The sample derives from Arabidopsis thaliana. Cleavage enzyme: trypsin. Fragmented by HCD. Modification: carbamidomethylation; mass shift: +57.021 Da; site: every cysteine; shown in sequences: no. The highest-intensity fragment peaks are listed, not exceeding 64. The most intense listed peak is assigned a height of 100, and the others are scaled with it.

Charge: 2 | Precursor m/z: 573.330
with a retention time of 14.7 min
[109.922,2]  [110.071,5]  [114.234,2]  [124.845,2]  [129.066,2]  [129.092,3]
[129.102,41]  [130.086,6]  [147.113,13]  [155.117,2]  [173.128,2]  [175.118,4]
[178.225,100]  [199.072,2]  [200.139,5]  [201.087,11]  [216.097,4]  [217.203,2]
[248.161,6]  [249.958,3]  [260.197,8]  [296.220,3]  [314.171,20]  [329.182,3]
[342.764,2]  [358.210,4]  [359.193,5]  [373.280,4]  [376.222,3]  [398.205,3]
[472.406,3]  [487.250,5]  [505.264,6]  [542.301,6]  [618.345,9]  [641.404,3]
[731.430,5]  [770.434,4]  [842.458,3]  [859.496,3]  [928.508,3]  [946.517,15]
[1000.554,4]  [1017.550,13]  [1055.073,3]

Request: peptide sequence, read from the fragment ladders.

The precursor appears at m/z 573.330 with charge 2+; its neutral mass is 1144.645 Da.

With water plus a proton (19.018) as the starting point, the y ladder from the C-terminus reads:
y1 147.113: +128.095 = K
y2 248.161: +101.048 = T
y3 376.222: +128.061 = Q
y4 505.264: +129.042 = E
y5 618.345: +113.081 = L/I
y6 731.430: +113.085 = L/I
y7 859.496: +128.066 = Q
y8 946.517: +87.021 = S
y9 1017.550: +71.033 = A
Step from the final y ion to the whole peptide (MH+): 128.10 = K

With a proton (1.007) as the starting point, the b ladder from the N-terminus reads:
b2 200.139: +199.132 = tentatively A + K, order unknown
b ion 641.404: +441.265 = an unread stretch
b ion 770.434: +129.030 = E
How far from the last b ion to MH+ minus water? 357.21 = an unread stretch

Calculated mass 1144.645 Da; matched peptide KASQLLEQTK. Telling L from I takes more than these masses.

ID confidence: 0.99
Fragment matches: y1-H2O at 129.102; y8 at 946.517; y1 at 147.113; y9 at 1017.550; y5 at 618.345; y4 at 505.264; y2 at 248.161; y1-NH3 at 130.086; b2 at 200.139; y6 at 731.430; y3-NH3 at 359.193; y4-H2O at 487.250; y3-H2O at 358.210; b7 at 770.434; int. SQL at 329.182; y3 at 376.222; y8-H2O at 928.508; b6 at 641.404; b4-NH3 at 398.205; y7 at 859.496; y7-NH3 at 842.458